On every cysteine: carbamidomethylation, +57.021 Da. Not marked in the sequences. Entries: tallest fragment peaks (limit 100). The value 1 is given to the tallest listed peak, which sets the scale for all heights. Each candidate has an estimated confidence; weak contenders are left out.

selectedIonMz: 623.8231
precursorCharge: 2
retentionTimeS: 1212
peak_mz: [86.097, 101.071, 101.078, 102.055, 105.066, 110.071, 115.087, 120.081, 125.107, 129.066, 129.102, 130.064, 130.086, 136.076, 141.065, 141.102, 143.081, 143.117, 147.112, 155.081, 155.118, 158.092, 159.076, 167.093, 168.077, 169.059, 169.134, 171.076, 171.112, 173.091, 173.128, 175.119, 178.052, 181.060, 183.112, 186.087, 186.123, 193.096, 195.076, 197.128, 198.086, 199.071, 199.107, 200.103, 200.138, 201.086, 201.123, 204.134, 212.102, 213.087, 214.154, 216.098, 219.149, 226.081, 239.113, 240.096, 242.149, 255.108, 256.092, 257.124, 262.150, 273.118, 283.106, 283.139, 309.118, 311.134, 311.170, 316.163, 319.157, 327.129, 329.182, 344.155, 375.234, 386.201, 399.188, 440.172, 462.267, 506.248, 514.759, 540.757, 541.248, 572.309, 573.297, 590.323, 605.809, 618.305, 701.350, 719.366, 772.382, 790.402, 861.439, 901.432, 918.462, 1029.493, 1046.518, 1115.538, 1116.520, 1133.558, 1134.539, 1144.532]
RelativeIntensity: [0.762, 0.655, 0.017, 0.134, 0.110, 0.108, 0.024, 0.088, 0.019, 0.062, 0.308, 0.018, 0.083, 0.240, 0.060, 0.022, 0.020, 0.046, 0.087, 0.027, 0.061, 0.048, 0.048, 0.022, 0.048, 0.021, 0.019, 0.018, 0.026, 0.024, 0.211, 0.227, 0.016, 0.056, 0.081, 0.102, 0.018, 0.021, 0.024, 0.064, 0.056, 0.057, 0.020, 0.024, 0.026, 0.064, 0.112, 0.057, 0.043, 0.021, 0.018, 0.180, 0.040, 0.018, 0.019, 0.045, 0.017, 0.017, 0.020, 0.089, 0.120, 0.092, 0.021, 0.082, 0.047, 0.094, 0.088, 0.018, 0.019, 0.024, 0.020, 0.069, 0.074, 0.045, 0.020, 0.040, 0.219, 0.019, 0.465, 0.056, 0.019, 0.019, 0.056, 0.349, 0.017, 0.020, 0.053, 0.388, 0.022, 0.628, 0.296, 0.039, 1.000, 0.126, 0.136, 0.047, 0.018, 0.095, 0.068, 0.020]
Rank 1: LSQGAAEQSLSR
Confidence: firm, 99%
Calculated mass: 1245.6313 Da
Mass error: +0.3 ppm
Cleavages seen: 11 of 11
Protein match: 1,3-beta-glucan synthase (BGS1, B7FQP6)
Organism: Phaeodactylum tricornutum
Interpreted peaks: 86.097 (imm(L/I)), 101.071 (imm(Q)), 102.055 (imm(E)), 115.087 (internal-AA-CO), 129.066 (internal-GA), 143.081 (internal-AA), 158.092 (y1-NH3), 173.091 (internal-AE-CO), 173.128 (a2), 175.119 (y1), 183.112 (b2-H2O), 186.087 (internal-QG), 198.086 (internal-SQ-H2O), 200.103 (internal-GAA), 201.086 (internal-AE), 201.123 (b2), 216.098 (internal-SQ), 255.108 (internal-SQG-H2O), 257.124 (internal-QGA), 262.150 (y2), 273.118 (internal-SQG), 311.170 (b3-H2O), 329.182 (b3), 344.155 (internal-SQGA), 375.234 (y3), 386.201 (b4), 462.267 (y4), 514.759 (y10-H2O²⁺), 572.309 (y5-H2O), 573.297 (y5-NH3), 590.323 (y5), 701.350 (y6-H2O), 719.366 (y6), 790.402 (y7), 861.439 (y8), 901.432 (y9-NH3), 918.462 (y9), 1029.493 (y10-NH3), 1046.518 (y10), 1115.538 (y11-H2O), 1116.520 (y11-NH3), 1133.558 (y11)

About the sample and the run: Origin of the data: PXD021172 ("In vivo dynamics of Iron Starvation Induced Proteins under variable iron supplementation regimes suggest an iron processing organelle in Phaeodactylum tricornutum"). The sample material stems from Phaeodactylum tricornutum. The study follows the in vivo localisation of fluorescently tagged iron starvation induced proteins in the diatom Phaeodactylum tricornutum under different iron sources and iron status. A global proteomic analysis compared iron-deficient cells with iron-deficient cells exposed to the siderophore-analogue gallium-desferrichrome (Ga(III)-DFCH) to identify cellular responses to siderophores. Recorded for this sample: material: cells. Protease for the digest: trypsin. Instrument | Q Exactive Plus.